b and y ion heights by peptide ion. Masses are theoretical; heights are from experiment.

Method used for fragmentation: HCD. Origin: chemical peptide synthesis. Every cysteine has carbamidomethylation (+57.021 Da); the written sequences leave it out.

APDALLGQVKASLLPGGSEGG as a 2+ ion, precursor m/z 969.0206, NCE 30
169.0972  10 [b2+]
262.1034  10 [y3+]
284.1241  120 [b3+]
349.1354  10 [y4+]
355.1612  90 [b4+]
406.1569  10 [y5+]
463.1783  20 [y6+]
468.2453  130 [b5+]
560.2311  1000 [y7+]
581.3293  90 [b6+]
638.3508  20 [b7+]
673.3151  90 [y8+]
766.4094  70 [b8+]
865.4778  90 [b9+]
993.5728  10 [b10+]
1064.6099  30 [b11+]
1072.5634  30 [y12+]
1151.6418  30 [b12+]
1171.6317  20 [y13+]
1264.7260  50 [b13+]
1299.6903  10 [y14+]
1356.7118  60 [y15+]
1377.8101  150 [b14+]
1469.7958  20 [y16+]

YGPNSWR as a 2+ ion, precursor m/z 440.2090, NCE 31
175.1190  110 [y1+]
221.0921  170 [b2+]
330.1666  930 [y5++]
358.6774  130 [y6++]
361.1983  90 [y2+]
448.2303  300 [y3+]
562.2732  630 [y4+]
659.3260  660 [y5+]
716.3475  1000 [y6+]

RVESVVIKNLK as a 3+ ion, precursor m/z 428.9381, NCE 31
147.1128  300 [y1+]
251.6710  10 [y4++]
256.1768  40 [b2+]
260.1969  70 [y2+]
308.2130  150 [y5++]
357.7473  150 [y6++]
374.2398  300 [y3+]
385.2194  150 [b3+]
450.7975  10 [y8++]
472.2514  830 [b4+]
502.3347  500 [y4+]
513.3087  110 [b9++]
569.8508  40 [b10++]
571.3198  1000 [b5+]
615.4188  630 [y5+]
670.3882  410 [b6+]
714.4872  270 [y6+]
783.4723  110 [b7+]
911.5673  20 [b8+]

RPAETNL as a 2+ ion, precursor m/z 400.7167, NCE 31
132.1019  400 [y1+]
246.1448  140 [y2+]
254.1611  270 [b2+]
325.1983  340 [b3+]
454.2408  1000 [b4+]
555.2885  370 [b5+]
669.3315  820 [b6+]

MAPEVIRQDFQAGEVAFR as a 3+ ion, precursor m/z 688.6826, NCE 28
175.1190  74 [y1+]
203.0849  177 [b2+]
322.1874  44 [y2+]
393.2245  88 [y3+]
492.2929  147 [y4+]
528.2487  29 [b5+]
594.2975  15 [b10++]
621.3355  985 [y5+]
641.3327  29 [b6+]
658.3268  29 [b11++]
678.3569  471 [y6+]
712.3575  132 [y12++]
749.3940  441 [y7+]
768.8995  265 [y13++]
818.4337  515 [y14++]
877.4526  118 [y8+]
882.9550  353 [y15++]
931.4814  1000 [y16++]
966.9999  103 [y17++]
1024.5210  74 [y9+]
1040.5193  29 [b9+]
1187.5878  29 [b10+]

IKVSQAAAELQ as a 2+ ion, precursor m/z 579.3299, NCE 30
147.0764  1000 [y1+]
242.1863  60 [b2+]
260.1605  340 [y2+]
341.2547  100 [b3+]
349.7134  10 [b7++]
389.2031  20 [y3+]
449.7533  50 [b9++]
460.2402  30 [y4+]
506.2953  20 [b10++]
556.3453  60 [b5+]
602.3144  20 [y6+]
627.3824  50 [b6+]
698.4196  80 [b7+]
769.4567  110 [b8+]
898.4993  380 [b9+]
1011.5833  200 [b10+]